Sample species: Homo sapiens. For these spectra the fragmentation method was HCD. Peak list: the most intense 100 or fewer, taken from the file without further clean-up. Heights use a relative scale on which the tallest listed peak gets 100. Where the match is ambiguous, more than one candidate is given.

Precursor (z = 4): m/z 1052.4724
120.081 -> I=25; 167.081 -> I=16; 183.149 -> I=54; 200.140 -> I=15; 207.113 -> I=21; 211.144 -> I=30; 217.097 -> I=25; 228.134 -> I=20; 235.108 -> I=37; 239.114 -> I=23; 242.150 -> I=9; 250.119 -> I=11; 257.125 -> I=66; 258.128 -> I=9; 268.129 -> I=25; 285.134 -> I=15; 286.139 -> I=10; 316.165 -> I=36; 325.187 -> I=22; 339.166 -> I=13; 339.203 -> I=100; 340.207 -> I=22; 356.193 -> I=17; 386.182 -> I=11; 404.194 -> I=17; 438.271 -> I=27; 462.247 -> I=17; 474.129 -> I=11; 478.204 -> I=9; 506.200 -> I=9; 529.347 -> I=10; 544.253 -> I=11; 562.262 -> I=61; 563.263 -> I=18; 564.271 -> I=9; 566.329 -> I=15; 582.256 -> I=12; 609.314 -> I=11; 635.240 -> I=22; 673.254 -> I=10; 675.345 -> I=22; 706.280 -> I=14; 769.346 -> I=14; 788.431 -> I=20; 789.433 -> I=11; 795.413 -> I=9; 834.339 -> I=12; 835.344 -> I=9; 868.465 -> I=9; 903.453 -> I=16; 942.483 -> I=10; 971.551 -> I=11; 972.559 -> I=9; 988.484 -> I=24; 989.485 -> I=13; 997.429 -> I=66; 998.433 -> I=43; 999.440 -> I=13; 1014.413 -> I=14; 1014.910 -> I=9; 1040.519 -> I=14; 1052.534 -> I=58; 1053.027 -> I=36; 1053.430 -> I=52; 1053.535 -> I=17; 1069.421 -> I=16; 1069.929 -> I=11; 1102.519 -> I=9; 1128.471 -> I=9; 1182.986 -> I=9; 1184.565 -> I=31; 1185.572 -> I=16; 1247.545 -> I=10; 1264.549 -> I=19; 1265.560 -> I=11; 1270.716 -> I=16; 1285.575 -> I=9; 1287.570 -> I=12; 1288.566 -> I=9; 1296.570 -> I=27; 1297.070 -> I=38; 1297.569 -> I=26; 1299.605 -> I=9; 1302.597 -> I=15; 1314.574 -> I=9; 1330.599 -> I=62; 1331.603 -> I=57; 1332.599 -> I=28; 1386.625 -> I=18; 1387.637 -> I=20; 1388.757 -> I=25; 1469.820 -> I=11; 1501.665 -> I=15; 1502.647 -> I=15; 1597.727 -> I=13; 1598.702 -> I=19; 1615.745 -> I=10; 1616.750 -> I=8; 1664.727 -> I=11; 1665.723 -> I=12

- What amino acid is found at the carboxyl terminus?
  Threonine, T.

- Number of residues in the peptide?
  38 amino acid residues.

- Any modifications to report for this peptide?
  Yes, as follows: carbamidomethylation on C9 and carbamidomethylation on C21.

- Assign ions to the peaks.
  120.08 → immonium F
183.15 → int PI-CO
200.14 → int VQ-CO
207.11 → a2
211.14 → int PI
217.10 → b2-H2O
228.13 → int VQ
235.11 → b2
239.11 → y2-H2O
242.15 → int IQ
257.13 → y2
258.13 → y2 isotope
268.13 → int PST-H2O
285.13 → int HF
286.14 → int PST
316.17 → b3-H2O
325.19 → int PVQ
339.20 → int PIQ
340.21 → int PIQ isotope
356.19 → int QVQ
386.18 → y3-H2O
404.19 → y3
438.27 → int PIQV
462.25 → int PVQH
544.25 → y5-H2O
562.26 → y5
563.26 → y5 isotope
564.27 → y5 2nd isotope
566.33 → int PIQVQ
609.31 → int PVQHF
675.35 → y6
769.35 → int PVQHFC[Carbamidomethyl]
788.43 → y7
789.43 → y7 isotope
795.41 → b7
903.45 → y8
942.48 → b8
1040.52 → y9
1069.42 → y19-NH3++
1069.93 → y19-NH3++ isotope
1102.52 → b9
1182.99 → y21-NH3++
1184.57 → y11
1185.57 → y11 isotope
1287.57 → y23-H2O++
1296.57 → y23++
1297.07 → y23++ isotope
1297.57 → y23++ 2nd isotope
1299.61 → y12
1302.60 → a12
1330.60 → b12
1331.60 → b12 isotope
1332.60 → b12 2nd isotope
1386.63 → y13
1387.64 → y13 isotope
1501.67 → y14
1597.73 → b15-H2O
1598.70 → b15-NH3
1615.75 → b15
1616.75 → b15 isotope
1664.73 → y15
1665.72 → y15 isotope

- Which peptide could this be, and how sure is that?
  * FSVPVQHFC[Carbamidomethyl]GGNPSTPIQVQC[Carbamidomethyl]SDYDSDGSHDLIGTFHT (secure)

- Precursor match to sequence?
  +2.9 ppm, based on a calculated m/z of 1052.4694.